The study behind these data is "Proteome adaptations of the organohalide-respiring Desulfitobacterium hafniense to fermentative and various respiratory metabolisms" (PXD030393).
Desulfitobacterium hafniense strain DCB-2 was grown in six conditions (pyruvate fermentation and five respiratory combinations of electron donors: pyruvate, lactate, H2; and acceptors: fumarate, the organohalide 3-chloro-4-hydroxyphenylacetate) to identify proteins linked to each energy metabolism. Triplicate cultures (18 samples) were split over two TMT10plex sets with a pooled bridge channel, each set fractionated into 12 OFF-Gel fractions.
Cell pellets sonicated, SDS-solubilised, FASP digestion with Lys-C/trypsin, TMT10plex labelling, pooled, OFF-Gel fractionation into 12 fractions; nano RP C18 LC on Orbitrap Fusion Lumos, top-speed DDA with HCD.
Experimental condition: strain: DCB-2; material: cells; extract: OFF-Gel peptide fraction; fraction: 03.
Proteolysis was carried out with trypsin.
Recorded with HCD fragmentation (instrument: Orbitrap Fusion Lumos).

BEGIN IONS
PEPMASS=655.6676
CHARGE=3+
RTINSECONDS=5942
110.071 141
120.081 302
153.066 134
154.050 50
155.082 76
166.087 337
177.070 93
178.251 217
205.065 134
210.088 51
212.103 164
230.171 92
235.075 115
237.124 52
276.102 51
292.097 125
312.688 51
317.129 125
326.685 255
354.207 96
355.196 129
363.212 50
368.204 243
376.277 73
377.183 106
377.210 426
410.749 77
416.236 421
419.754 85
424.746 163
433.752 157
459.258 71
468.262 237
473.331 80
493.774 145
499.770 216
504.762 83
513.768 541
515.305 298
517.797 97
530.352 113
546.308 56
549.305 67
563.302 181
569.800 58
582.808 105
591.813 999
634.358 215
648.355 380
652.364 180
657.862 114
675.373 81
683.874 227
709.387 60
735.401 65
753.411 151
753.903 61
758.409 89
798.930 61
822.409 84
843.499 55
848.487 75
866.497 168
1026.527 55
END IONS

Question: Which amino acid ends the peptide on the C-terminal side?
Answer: Residue: phenylalanine (F).

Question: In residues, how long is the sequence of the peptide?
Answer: It contains 17 residues.

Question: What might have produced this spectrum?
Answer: {"[TMT6plex]-ADVHTIC[Carbamidomethyl]VGLAASM[Oxidation]GAF": "very strong"}

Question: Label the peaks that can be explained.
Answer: 110.07 is H immonium | 120.08 is F immonium | 166.09 is y1 | 177.07 is int M[Oxidation]G-CO | 205.07 is int M[Oxidation]G | 230.17 is intact tag | 235.08 is int SM[Oxidation] | 237.12 is y2 | 276.10 is int M[Oxidation]GA | 292.10 is int SM[Oxidation]G | 317.13 is int C[Carbamidomethyl]VG | 326.69 is b4++ | 368.20 is b5-H2O++ | 377.18 is y4-CH4SO | 377.21 is b5++ | 416.24 is b2 | 424.75 is b6-H2O++ | 433.75 is b6++ | 504.76 is b7-H2O++ | 513.77 is b7++ | 515.31 is b3 | 563.30 is b8++ | 582.81 is b9-H2O++ | 591.81 is b9++ | 634.36 is b4-H2O | 648.36 is b10++ | 652.36 is b4 | 683.87 is b11++ | 735.40 is b5-H2O | 753.41 is b5 | 753.90 is b13-H2O++ | 848.49 is b6-H2O | 866.50 is b6 | 1026.53 is b7